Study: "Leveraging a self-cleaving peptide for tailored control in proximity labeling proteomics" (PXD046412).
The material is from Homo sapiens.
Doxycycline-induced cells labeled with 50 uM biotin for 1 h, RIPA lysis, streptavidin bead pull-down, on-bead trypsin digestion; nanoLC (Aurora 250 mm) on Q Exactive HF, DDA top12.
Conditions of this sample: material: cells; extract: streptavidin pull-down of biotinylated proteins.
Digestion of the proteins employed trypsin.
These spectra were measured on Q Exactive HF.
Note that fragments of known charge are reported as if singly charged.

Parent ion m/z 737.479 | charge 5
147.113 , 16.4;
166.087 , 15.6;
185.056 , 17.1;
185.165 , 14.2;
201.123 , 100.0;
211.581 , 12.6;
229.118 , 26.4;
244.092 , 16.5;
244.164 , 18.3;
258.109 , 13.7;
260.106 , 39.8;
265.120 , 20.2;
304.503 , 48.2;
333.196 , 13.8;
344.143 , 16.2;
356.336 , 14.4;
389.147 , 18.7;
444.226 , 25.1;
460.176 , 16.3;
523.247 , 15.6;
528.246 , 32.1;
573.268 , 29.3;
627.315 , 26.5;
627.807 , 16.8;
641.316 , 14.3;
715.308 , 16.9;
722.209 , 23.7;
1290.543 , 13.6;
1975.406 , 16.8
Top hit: DLDEM[Oxidation]DDDDDDDDVGDHDDDHPGMEVVLHEDK
Confidence: 0.55
Precursor neutral mass: 3682.359 Da
Annotation:
147.113 , 16.4 <y1>;
166.087 , 15.6 <unknown>;
185.056 , 17.1 <unknown>;
185.165 , 14.2 <unknown>;
201.123 , 100.0 <a2>;
211.581 , 12.6 <unknown>;
229.118 , 26.4 <b2>;
244.092 , 16.5 <unknown>;
244.164 , 18.3 <unknown>;
258.109 , 13.7 <unknown>;
260.106 , 39.8 <unknown>;
265.120 , 20.2 <unknown>;
304.503 , 48.2 <unknown>;
333.196 , 13.8 <unknown>;
344.143 , 16.2 <b3>;
356.336 , 14.4 <unknown>;
389.147 , 18.7 <unknown>;
444.226 , 25.1 <unknown>;
460.176 , 16.3 <unknown>;
523.247 , 15.6 <unknown>;
528.246 , 32.1 <y4>;
573.268 , 29.3 <unknown>;
627.315 , 26.5 <y11++>;
627.807 , 16.8 <unknown>;
641.316 , 14.3 <y5>;
715.308 , 16.9 <y19+++>;
722.209 , 23.7 <unknown>;
1290.543 , 13.6 <unknown>;
1975.406 , 16.8 <unknown>